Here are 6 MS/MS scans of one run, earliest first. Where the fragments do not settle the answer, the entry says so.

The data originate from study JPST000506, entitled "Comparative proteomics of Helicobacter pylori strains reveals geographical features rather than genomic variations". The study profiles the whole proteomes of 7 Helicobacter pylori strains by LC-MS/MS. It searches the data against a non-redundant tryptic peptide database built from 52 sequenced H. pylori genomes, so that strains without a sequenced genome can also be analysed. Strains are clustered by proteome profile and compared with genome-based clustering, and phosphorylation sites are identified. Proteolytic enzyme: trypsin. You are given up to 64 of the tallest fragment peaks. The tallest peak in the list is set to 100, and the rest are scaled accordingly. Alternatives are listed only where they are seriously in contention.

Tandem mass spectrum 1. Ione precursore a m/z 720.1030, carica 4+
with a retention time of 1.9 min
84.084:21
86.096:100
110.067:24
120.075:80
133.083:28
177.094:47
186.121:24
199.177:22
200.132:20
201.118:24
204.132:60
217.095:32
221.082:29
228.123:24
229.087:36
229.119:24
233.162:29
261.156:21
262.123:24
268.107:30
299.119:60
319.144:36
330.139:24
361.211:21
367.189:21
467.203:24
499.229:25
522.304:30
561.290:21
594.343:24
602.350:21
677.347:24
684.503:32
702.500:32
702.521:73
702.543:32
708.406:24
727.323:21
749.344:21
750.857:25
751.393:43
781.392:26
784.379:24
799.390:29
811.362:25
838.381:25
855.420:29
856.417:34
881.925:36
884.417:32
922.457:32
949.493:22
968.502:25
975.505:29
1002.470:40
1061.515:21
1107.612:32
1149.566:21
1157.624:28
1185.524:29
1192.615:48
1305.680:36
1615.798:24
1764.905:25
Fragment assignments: 204.132: y2 | 677.347: y12²⁺ | 1615.798: y14 | 881.925: y15²⁺ | 1149.566: y19²⁺ | 855.420: b7 | 1002.470: b8 | 799.390: y14-H2O²⁺ | 838.381: b7-NH3 | 86.096: immonium L/I
Shortlist:
  INNTHFQFLFDFGMRMNFGKLDGK (very likely)
Molecular formula: C132H193N35O34S2 | Theoretical neutral mass: 2876.3891 Da | Intensity explained: 19% | Cleavages seen: 7 of 23 | Stretches of unproven order: I1-H5, F6-Q7, D11-F12, G13-D22, G23-K24

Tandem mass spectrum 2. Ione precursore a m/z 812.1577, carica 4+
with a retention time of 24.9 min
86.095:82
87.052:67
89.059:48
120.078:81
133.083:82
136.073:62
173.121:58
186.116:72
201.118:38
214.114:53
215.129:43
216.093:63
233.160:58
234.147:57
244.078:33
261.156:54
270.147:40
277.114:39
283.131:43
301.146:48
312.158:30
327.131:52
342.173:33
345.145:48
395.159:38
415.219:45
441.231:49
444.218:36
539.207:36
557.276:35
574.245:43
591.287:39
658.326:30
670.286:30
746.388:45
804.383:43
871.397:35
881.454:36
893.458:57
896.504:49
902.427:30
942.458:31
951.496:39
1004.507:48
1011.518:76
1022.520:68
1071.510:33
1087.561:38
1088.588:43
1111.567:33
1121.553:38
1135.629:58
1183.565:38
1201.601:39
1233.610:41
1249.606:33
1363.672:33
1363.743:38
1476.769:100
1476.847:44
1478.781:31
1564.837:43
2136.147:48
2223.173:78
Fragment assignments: 746.388: y6 | 893.458: y7 | 1022.520: y8 | 1249.606: y10 | 1363.672: y11 | 1476.769: y12 | 261.156: b2 | 1004.507: y8-H2O | 951.496: y16-H2O²⁺ | 658.326: b6-NH3 | 233.160: a2 | 86.095: immonium L/I | 120.078: immonium F | 136.073: immonium Y
Shortlist:
  FLTAQNYNNIFENTVLNNLEFEDNLKK (toss-up)

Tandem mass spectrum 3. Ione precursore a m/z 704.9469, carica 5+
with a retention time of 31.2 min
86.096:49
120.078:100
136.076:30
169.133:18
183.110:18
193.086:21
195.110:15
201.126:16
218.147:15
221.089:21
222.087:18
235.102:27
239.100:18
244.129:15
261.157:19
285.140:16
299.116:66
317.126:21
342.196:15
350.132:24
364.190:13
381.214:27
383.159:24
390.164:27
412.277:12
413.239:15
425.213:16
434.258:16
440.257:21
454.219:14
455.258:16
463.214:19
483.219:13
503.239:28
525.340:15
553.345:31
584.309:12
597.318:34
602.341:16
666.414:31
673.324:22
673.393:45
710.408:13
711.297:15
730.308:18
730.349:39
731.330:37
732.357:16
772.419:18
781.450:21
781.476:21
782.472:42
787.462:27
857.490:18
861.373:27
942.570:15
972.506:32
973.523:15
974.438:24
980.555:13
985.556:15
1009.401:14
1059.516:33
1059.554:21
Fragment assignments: 218.147: y2 | 381.214: y3 | 673.324: y5 | 730.349: y6 | 861.373: y7 | 440.257: b4 | 553.345: b5 | 781.450: b7 | 455.258: b9²⁺ | 980.555: b10 | 201.126: y2-NH3 | 364.190: y3-NH3 | 350.132: int. GYE | 390.164: int. PEY | 413.239: int. LLDA | 86.096: immonium L/I | 136.076: immonium Y
Shortlist:
  RPSVLLDAGANTDC[Carbamidomethyl]KPEYLIDFALMGYEYAK (very likely)
Molecular formula: C158H242N38O49S2 | Theoretical neutral mass: 3519.7054 Da | Intensity explained: 27% | Cleavages seen: 10 of 30 | Stretches of unproven order: R1-V4, L6-D7, A8-G9, N11-L24, Y27-E28, A30-K31

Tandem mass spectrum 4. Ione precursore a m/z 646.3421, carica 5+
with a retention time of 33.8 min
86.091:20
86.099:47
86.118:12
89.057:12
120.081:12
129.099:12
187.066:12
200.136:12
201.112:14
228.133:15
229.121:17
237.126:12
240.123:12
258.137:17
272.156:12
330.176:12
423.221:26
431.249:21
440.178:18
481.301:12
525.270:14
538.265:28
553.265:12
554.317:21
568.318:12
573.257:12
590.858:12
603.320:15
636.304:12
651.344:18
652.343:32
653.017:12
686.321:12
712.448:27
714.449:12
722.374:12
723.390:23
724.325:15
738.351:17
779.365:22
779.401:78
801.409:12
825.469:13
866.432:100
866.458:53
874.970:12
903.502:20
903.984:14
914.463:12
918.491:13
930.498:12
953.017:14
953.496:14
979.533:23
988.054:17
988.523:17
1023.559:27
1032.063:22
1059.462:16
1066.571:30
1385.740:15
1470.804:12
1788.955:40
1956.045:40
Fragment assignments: 423.221: y3 | 651.344: y5 | 722.374: y6 | 779.401: y7 | 866.432: y8 | 228.133: b2 | 953.017: b19²⁺ | 1032.063: b21²⁺ | 525.270: y10-NH3²⁺ | 440.178: b5-NH3 | 553.265: b6-NH3 | 1023.559: b10-H2O | 1788.955: b18-NH3 | 200.136: a2 | 86.099: immonium L/I | 120.081: immonium F
Shortlist:
  QVDGGLKPVFALGHSLGEVSAVSLSGALDFEK (very likely)
Molecular formula: C145H231N37O46 | Theoretical neutral mass: 3226.6874 Da | Intensity explained: 36% | Cleavages seen: 8 of 31 | Stretches of unproven order: Q1-V2, D3-V19, S20-A21, V22-L24, L28-D29, F30-K32

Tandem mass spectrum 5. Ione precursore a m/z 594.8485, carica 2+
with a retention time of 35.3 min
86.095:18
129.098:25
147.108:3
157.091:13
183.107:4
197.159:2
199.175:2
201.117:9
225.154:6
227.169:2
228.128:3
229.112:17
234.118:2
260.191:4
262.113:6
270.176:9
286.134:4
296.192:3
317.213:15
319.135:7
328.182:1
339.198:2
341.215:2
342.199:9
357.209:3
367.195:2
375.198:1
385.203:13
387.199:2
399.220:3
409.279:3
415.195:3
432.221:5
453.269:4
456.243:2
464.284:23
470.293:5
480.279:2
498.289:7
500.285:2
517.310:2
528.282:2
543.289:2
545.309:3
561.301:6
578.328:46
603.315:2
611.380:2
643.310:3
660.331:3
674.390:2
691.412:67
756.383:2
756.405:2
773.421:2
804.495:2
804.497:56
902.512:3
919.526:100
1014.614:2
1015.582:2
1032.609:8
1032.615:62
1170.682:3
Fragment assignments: 317.213: y3 | 464.284: y4 | 578.328: y5 | 691.412: y6 | 804.497: y7 | 919.526: y8 | 1032.609: y9 | 270.176: b3 | 385.203: b4 | 498.289: b5 | 611.380: b6 | 561.301: y5-NH3 | 674.390: y6-NH3 | 902.512: y8-NH3 | 1014.614: y9-H2O | 1015.582: y9-NH3 | 367.195: b4-H2O | 480.279: b5-H2O | 357.209: a4 | 470.293: a5 | 341.215: int. LLN | 342.199: int. LDL | 432.221: int. LNFG | 456.243: int. DLLN | 86.095: immonium L/I
Shortlist:
  GVLDLLNFGLK (near certain)
Molecular formula: C56H93N13O15 | Theoretical neutral mass: 1187.6914 Da | Intensity explained: 65% | Cleavages seen: 7 of 10 | Stretches of unproven order: G1-V2, G9-K11

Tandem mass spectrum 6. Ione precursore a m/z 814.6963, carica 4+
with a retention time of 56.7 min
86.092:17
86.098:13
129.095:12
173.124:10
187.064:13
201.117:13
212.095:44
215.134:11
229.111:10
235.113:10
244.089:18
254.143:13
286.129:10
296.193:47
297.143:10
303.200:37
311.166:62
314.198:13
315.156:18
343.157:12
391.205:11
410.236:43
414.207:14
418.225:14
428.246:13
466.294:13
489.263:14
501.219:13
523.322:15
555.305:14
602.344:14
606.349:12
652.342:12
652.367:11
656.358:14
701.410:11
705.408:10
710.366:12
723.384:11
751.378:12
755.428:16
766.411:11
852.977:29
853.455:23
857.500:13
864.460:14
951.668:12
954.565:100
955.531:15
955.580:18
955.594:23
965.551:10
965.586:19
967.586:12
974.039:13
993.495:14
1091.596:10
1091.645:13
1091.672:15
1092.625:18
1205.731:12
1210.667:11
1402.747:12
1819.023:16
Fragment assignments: 303.200: y3 | 418.225: y4 | 489.263: y5 | 602.344: y6 | 701.410: y7 | 857.500: y9 | 954.565: y10 | 1091.596: y11 | 852.977: y17²⁺ | 974.039: y19²⁺ | 296.193: b3-H2O | 173.124: a2 | 244.089: int. GEG | 311.166: int. PNV | 343.157: int. GEGV | 391.205: int. HPGV | 410.236: int. PNVV | 428.246: int. NSLI | 523.322: int. PNVVI | 86.098: immonium L/I
Shortlist:
  VTIMPNVVIGEGVEIGENSLIHPGVVIADGVK (very likely)
Molecular formula: C145H243N37O45S | Theoretical neutral mass: 3254.7584 Da | Intensity explained: 44% | Cleavages seen: 10 of 31 | Stretches of unproven order: V1-V13, E14-I15, G16-I21, G24-V25, G30-K32